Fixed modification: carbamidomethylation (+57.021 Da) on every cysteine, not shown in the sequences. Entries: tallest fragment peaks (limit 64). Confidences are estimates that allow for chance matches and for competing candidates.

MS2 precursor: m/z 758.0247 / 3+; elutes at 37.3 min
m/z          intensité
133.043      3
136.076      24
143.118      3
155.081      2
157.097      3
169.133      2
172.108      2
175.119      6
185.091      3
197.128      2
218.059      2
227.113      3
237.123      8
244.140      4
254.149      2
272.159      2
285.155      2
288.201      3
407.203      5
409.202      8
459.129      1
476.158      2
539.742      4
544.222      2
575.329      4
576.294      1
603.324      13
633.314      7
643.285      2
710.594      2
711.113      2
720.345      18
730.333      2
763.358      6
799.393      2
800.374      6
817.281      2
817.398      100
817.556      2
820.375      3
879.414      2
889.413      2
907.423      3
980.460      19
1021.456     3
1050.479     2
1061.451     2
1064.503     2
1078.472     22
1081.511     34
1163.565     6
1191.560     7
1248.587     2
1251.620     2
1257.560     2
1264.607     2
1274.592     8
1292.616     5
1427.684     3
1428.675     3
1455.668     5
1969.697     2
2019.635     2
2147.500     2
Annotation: [(133.043, "Imm-C(cam)"), (136.076, "Imm-Y"), (157.097, "int PS-CO"), (169.133, "int PV-CO"), (175.119, "y1"), (185.091, "int PS"), (197.128, "int PV"), (218.059, "int CG"), (227.113, "b2-NH3"), (244.140, "b2"), (254.149, "int GIT-H2O"), (272.159, "int GIT"), (285.155, "int NGI"), (288.201, "y2"), (407.203, "b3"), (409.202, "y7++"), (539.742, "b10++"), (575.329, "a5"), (576.294, "y4"), (603.324, "b5"), (633.314, "y5"), (643.285, "int PSGCQL"), (720.345, "y6"), (763.358, "b6"), (799.393, "y7-H2O"), (800.374, "y7-NH3"), (817.398, "y7"), (820.375, "b7"), (980.460, "y8"), (1021.456, "b9"), (1050.479, "a10"), (1061.451, "b10-NH3"), (1078.472, "b10"), (1081.511, "y9"), (1163.565, "a11"), (1191.560, "b11"), (1251.620, "y11"), (1264.607, "a12"), (1274.592, "b12-H2O"), (1292.616, "b12"), (1455.668, "b13")]
Putative IDs: {"SRYPVCGSNGITYPSGCQLR": "99%"}
PTMs: only the fixed ones
Calculated mass: 2271.0525 Da
Error: -0.1 ppm
Matched intensity: 87%
Cleavages seen: 15 of 19
Protein: Insulin-like growth factor-binding protein 7 (Igfbp7, Q61581)
Location: 114-133
Observed mass: 2271.052 Da
Order taken from the database: S1-R2, P4-V5, S8-N9, C17-Q18

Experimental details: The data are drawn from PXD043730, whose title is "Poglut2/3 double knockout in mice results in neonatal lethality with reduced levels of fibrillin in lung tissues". The biological material was derived from Mus musculus. The enzyme used for digestion was trypsin. Fragment spectra were generated by HCD and measured on Q Exactive.